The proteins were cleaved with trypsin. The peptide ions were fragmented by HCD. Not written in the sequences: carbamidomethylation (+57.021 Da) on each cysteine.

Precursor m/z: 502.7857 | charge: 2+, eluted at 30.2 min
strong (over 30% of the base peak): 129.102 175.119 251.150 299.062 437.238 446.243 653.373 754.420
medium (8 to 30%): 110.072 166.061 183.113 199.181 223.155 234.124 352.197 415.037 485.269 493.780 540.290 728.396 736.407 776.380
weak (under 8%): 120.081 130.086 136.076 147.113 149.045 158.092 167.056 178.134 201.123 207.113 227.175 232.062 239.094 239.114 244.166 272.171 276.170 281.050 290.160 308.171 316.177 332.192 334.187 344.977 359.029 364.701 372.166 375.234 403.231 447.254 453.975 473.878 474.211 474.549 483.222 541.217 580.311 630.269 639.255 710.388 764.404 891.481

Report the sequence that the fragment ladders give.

Taking the precursor at m/z 502.7857 with its charge of 2+, we get a neutral mass of 1003.557 Da.

y series | from C-terminus | start H2O + H+ (19.018):
y1 175.119: +156.101 = R
y3 403.231: +228.112 = possibly D + L/I, or E + V, or M + P
y4 540.290: +137.059 = H
y5 653.373: +113.083 = L/I
y6 754.420: +101.047 = T
y7 891.481: +137.061 = H
MH+ - last y ion: 113.08 = L/I

Stepping through the b ions from the N-terminus, beginning from a proton (1.007):
b2 251.150: +250.143 = possibly H + L/I
b3 352.197: +101.047 = T

Result: LHTLH{228.112}R, incomplete where a mass is shown. L stands for leucine or isoleucine, which have the same mass.

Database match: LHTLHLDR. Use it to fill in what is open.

LD accounts for the 228.112 gap (calc. 228.111).
Total: 1003.556 Da calculated, 1003.557 Da from the precursor.

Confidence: 99%
Interpreted peaks: imm(H) (110.072); y(1)-NH3+ (158.092); y(1)+ (175.119); a(2)+ (223.155); internal-HT (239.114); b(2)+ (251.150); b(3)-H2O+ (334.187); b(3)+ (352.197); y(3)+ (403.231); y(7)-H2O++ (437.238); y(7)++ (446.243); p-H2O++ (493.780); y(4)+ (540.290); y(5)+ (653.373); y(6)-H2O+ (736.407); y(6)+ (754.420); y(7)+ (891.481)